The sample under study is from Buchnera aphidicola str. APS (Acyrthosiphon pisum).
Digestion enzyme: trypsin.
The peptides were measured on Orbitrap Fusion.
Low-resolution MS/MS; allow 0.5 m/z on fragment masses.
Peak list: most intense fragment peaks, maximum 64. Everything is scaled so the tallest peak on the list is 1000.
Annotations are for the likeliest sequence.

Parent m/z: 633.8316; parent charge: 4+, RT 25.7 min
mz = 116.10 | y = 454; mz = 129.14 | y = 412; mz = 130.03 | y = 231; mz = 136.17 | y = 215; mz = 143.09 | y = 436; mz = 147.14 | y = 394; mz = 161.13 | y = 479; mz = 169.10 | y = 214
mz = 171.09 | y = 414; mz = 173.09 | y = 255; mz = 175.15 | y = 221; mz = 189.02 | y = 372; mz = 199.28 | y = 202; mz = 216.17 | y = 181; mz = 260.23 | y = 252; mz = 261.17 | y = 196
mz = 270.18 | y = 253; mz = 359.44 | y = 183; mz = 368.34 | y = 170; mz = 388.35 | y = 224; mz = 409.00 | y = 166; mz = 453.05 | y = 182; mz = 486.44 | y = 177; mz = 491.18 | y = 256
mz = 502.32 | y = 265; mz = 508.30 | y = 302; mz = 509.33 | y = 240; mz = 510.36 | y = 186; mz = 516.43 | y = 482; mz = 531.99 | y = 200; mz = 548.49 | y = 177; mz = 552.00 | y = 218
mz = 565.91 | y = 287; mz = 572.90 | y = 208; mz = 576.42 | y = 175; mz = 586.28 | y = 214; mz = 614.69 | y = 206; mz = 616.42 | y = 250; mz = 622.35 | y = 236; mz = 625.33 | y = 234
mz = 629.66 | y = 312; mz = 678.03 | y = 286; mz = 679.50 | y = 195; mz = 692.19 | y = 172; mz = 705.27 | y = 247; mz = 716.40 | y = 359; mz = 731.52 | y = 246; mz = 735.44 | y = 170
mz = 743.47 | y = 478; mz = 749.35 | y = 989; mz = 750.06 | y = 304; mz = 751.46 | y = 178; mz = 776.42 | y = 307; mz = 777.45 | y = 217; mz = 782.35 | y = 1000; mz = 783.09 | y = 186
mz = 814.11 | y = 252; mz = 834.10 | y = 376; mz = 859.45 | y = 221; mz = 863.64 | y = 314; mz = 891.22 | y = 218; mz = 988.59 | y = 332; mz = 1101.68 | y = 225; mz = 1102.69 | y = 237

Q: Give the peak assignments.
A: y1 +K 147.14; y2 +L 260.23; y6 731.52; y7 +K 859.45; y8 +E 988.59; y9 +I 1101.68; y14^2 834.10; y17^3 +NHL 678.03; y19^3 +VD 749.35; y20^3 +V 782.35; b2 +ST 189.02; b5 +VVD 502.32; b6 +N 616.42; y1-H2O 129.14; b2-H2O 171.09; b3-H2O 270.18; b7-H2O 735.44; a2 161.13; b13^2 or y18^3 716.40; precursor-H2O^4 629.66

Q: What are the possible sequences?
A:
  STVVDNHLSNNHIIEKEDNLLK (99%)

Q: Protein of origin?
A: Dihydrolipoyllysine-residue succinyltransferase component of 2-oxoglutarate dehydrogenase complex (sucB, P57389), residues 80 to 101.

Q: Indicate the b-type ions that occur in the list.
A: b2, b5 and b6.